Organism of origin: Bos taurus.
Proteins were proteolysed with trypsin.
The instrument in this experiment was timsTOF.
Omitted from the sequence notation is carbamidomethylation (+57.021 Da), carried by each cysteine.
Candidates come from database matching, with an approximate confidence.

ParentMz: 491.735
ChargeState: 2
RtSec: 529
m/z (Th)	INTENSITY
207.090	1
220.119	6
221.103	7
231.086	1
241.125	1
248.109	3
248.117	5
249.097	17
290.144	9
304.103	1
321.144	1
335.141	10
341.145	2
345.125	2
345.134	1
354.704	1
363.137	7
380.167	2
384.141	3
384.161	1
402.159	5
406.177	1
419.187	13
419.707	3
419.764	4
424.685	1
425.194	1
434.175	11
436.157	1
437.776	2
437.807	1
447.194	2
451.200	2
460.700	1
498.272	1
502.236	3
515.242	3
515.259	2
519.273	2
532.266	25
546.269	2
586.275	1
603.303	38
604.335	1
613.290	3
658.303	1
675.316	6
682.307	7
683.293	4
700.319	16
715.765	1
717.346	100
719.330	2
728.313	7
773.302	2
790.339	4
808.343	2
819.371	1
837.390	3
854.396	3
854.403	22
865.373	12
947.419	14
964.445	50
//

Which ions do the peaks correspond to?
290.144: y2
419.187: y3
532.266: y4
603.303: y5
717.346: y6
854.403: y7
380.167: b3
451.200: b4
808.343: b7
402.159: y3-NH3
515.242: y4-NH3
586.275: y5-NH3
700.319: y6-NH3
248.109: b2-H2O
249.097: b2-NH3
363.137: b3-NH3
434.175: b4-NH3
546.269: b5-H2O
675.316: b6-H2O
790.339: b7-H2O

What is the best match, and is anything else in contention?
QHNALEDR (confidence 99%)

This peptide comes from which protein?
Dynamin-like GTPase OPA1, mitochondrial (OPA1, A0A3Q1LJL3), residues 797 to 804.

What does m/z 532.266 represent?
Assignment for m/z 532.266: y4, i.e. the last 4 residues (LEDR), charge 1+.

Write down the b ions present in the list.
b3, b4 and b7.

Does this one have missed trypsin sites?
No site was missed.